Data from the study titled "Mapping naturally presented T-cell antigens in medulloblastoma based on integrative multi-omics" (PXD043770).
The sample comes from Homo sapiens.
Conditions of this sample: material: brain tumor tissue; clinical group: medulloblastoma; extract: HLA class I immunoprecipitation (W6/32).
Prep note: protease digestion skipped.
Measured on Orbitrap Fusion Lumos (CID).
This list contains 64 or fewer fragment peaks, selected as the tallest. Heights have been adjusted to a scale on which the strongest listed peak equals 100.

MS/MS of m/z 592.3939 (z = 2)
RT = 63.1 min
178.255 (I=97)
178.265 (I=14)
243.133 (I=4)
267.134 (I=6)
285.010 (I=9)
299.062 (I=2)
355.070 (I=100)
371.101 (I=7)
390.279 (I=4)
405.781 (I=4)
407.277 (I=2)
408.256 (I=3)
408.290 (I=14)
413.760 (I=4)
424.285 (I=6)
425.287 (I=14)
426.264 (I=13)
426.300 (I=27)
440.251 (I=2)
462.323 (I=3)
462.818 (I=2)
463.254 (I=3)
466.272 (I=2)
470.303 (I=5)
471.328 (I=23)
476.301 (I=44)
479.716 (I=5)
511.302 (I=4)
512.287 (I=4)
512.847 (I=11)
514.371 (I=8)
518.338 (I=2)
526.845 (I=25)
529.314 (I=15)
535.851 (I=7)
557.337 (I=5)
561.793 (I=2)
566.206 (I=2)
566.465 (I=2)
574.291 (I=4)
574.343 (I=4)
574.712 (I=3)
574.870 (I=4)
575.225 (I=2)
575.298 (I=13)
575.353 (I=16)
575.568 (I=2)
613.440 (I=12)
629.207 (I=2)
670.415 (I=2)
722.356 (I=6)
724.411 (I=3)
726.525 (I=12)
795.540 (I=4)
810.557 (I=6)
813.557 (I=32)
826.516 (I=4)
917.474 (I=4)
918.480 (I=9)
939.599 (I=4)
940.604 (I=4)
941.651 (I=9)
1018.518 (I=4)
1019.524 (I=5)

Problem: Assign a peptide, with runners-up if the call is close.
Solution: LEKSLVRLLL (0.99)

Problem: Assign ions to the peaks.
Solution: 243.133 b2, 407.277 y7 2+, 413.760 b7 2+, 440.251 b4-H2O, 462.323 y8-H2O 2+, 462.818 y8-NH3 2+, 470.303 b8 2+, 471.328 y8 2+, 514.371 y4, 526.845 b9 2+, 535.851 y9 2+, 613.440 y5, 670.415 b6, 726.525 y6, 795.540 y7-H2O, 813.557 y7, 826.516 b7, 939.599 b8, 940.604 b8 iso1, 941.651 y8

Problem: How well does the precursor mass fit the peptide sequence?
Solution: Compared with the calculated m/z (592.3923), the error amounts to +2.7 ppm.

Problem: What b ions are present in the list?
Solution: b2, b6, b7, b8 and b9.

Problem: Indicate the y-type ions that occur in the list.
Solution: y4, y5, y6, y7, y8 and y9.